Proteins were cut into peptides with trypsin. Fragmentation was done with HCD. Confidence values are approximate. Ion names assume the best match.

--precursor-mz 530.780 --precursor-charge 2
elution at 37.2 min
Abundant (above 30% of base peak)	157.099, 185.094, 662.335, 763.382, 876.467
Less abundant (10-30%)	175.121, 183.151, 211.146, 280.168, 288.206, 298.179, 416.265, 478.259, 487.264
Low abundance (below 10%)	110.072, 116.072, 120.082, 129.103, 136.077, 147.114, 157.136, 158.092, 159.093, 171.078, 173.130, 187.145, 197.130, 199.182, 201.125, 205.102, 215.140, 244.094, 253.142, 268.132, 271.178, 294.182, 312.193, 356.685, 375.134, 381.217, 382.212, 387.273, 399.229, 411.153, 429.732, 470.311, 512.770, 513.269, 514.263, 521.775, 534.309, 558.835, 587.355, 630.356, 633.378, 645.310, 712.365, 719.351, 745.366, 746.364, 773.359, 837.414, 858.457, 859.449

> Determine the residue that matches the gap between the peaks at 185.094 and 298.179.
Measured gap 113.085 versus residue mass 113.084: a match to leucine or isoleucine (L/I).

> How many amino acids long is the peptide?
9 residues long.

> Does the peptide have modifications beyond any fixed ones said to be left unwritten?
Modifications to report: none.

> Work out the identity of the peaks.
175.12  y_1
288.21  y_2
416.27  y_3
662.34  y_5
763.38  y_6
876.47  y_7
487.26  y_8^2
185.09  b_2
298.18  b_3
399.23  b_4
773.36  b_7
158.09  y_1-NH3
271.18  y_2-NH3
514.26  y_4-NH3
645.31  y_5-NH3
745.37  y_6-H2O
858.46  y_7-H2O
859.45  y_7-NH3
429.73  y_7-H2O^2
478.26  y_8-H2O^2
280.17  b_3-H2O
381.22  b_4-H2O
157.10  a_2
521.78  prec-H2O^2
183.15  PL-CO internal
187.15  LT-CO internal
197.13  LT-H2O internal
211.15  PL internal
215.14  LT internal
244.09  DQ internal
294.18  PLT-H2O internal
312.19  PLT internal
375.13  MDQ internal

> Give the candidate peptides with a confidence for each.
SPLTMDQIR [very high]

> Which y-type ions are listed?
y1, y2, y3, y5, y6, y7 and y8.

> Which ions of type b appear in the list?
b2, b3, b4 and b7.

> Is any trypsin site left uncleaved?
No.

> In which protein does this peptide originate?
Ubiquitin conjugation factor E4 A (UBE4A, Q14139), residues 1034 to 1042.